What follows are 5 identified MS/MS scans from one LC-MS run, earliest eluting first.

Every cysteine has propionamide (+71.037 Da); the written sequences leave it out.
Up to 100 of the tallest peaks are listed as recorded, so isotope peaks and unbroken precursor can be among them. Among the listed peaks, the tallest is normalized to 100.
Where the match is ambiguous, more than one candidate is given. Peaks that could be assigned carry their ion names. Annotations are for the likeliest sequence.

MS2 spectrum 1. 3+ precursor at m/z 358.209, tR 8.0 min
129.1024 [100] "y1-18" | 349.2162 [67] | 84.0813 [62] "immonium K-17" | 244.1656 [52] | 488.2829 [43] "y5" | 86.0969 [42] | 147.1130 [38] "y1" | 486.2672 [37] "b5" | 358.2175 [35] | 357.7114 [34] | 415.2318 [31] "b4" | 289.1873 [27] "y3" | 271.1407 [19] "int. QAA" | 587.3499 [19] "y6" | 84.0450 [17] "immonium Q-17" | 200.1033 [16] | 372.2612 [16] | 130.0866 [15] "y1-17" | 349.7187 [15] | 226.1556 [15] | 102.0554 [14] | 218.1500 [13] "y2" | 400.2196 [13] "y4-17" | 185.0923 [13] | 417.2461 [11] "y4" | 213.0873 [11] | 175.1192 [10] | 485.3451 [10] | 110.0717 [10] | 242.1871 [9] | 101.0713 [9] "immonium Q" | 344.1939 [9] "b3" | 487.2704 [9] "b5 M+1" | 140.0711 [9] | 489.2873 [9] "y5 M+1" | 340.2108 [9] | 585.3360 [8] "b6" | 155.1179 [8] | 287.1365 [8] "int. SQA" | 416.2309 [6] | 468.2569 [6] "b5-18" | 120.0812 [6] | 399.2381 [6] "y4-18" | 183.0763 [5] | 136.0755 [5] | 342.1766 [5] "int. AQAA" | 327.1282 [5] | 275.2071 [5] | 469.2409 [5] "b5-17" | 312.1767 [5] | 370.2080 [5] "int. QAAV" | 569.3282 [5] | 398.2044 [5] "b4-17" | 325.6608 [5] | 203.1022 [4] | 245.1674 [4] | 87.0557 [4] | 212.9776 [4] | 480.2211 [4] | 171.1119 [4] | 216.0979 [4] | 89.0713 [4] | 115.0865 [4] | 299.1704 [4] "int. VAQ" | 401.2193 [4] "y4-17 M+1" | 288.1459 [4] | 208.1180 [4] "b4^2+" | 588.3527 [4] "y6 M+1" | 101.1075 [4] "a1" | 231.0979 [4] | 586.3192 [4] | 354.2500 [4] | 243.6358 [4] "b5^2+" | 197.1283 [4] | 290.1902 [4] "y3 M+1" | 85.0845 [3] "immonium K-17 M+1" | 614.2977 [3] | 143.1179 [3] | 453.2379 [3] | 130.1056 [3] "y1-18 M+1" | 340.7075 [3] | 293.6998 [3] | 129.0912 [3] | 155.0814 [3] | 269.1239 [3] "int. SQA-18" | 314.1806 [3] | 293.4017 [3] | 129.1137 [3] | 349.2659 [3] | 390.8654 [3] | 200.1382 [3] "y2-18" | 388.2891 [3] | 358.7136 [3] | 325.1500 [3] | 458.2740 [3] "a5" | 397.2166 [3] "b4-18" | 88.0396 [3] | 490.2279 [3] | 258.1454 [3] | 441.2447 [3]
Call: KSQAAVAQAAK [secure, 99%]
Modified residues: none
Chemical formula: C45H81N15O15
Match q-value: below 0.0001
Organism: Bos taurus

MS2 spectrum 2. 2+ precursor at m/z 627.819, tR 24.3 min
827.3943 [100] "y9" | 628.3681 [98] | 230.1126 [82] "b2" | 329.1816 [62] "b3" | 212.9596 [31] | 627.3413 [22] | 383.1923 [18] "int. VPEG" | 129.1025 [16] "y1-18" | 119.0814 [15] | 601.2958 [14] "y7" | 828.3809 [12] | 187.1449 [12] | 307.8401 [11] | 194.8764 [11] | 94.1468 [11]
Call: TQVVPEGPGGEGK [probable, 90%]
Modified residues: none
Chemical formula: C53H87N15O20
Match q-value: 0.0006
Organism: Bos taurus

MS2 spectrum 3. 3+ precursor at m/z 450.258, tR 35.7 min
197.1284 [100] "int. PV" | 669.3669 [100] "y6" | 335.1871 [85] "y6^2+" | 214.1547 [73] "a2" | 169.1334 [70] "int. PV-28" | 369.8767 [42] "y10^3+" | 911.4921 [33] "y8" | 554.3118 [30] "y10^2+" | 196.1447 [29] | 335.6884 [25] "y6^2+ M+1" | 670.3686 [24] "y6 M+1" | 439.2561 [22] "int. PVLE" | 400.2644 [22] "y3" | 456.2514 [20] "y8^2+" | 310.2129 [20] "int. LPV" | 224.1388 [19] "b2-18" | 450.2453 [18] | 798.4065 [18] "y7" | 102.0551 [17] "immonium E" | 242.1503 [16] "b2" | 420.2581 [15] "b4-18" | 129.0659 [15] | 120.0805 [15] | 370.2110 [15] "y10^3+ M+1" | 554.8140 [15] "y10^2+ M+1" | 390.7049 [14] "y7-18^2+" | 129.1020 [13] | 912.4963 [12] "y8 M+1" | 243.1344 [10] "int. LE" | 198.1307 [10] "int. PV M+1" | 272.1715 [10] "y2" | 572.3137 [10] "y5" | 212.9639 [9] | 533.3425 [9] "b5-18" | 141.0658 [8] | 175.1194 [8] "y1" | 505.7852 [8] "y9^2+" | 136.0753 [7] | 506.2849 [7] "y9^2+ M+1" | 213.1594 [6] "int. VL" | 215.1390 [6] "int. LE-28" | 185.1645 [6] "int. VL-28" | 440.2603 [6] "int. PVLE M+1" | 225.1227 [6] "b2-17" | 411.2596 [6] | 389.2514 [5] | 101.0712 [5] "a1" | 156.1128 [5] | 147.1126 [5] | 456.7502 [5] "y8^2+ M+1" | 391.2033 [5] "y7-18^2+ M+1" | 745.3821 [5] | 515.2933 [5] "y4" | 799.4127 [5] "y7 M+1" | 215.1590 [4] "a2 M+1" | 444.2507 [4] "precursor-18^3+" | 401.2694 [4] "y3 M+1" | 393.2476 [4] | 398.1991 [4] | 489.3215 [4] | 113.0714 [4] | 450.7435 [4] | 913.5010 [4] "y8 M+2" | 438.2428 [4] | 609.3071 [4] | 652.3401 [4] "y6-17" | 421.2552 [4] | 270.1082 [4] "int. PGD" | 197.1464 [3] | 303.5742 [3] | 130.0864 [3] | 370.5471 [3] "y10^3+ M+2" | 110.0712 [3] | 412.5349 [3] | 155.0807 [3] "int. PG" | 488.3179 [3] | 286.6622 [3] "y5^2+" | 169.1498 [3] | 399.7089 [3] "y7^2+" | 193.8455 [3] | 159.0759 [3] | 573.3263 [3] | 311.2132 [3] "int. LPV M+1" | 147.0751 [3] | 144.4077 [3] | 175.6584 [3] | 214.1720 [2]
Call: QLPVLEPGDKPR [secure, 99%]
Modified residues: none
Chemical formula: C60H101N17O18
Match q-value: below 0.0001
Organism: Bos taurus

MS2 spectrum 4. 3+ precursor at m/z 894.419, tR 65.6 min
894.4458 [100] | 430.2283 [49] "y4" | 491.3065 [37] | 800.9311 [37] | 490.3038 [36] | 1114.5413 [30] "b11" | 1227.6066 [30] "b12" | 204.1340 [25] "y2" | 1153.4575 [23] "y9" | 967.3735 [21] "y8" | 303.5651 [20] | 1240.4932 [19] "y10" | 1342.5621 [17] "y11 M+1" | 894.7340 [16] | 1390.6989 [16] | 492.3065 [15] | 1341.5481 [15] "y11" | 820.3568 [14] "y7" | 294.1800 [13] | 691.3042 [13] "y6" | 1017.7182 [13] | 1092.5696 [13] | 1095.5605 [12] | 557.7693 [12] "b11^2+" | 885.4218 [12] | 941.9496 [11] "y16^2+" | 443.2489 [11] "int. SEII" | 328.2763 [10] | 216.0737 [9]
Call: LDKPSGNSVSEIITSWM[+15.9949]ENM[+15.9949]PEGK [probable, 90%]
Modified residues: oxidation on M17 and oxidation on M20
Chemical formula: C113H181N29O42S2
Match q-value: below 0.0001
Organism: Bos taurus

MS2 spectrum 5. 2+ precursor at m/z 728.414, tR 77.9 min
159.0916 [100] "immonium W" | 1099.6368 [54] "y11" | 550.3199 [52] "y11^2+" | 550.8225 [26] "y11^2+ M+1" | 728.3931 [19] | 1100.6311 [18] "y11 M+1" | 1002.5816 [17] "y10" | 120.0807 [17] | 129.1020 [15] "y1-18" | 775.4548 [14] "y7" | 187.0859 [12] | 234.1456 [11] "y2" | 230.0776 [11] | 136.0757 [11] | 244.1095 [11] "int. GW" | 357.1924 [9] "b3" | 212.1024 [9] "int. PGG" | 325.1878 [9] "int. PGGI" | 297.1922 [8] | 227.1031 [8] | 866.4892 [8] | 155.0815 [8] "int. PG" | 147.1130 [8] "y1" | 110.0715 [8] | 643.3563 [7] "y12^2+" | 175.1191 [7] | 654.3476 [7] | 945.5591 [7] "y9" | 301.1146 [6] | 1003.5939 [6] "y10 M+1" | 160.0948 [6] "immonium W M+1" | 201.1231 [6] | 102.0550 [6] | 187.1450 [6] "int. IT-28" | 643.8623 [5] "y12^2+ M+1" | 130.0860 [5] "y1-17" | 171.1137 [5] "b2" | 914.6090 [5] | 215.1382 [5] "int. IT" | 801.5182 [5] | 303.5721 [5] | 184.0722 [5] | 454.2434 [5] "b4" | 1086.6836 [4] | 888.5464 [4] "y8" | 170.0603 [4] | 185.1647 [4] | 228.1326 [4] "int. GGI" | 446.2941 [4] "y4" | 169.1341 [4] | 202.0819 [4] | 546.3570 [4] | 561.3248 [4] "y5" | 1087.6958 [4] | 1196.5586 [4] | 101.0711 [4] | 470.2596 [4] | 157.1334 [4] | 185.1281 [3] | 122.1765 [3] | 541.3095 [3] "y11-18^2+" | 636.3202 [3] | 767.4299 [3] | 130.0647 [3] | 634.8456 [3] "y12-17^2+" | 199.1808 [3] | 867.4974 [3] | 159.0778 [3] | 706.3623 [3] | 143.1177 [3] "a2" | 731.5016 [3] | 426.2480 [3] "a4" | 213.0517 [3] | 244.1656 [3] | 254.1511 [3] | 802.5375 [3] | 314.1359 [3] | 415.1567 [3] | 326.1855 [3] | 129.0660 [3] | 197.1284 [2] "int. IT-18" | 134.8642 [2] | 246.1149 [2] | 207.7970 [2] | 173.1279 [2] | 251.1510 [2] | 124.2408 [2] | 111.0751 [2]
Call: LGWPGGITLDLVSK [secure, 99%]
Modified residues: none
Chemical formula: C68H110N16O19
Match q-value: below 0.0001
Organism: Bos taurus

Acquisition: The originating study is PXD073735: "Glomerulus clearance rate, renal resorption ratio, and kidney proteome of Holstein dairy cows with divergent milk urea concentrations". The sample was taken from Bos taurus. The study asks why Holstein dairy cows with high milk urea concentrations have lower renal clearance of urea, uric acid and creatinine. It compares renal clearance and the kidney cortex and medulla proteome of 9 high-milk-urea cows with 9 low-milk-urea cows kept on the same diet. The digestion used trypsin. Instrument used: Q Exactive HF.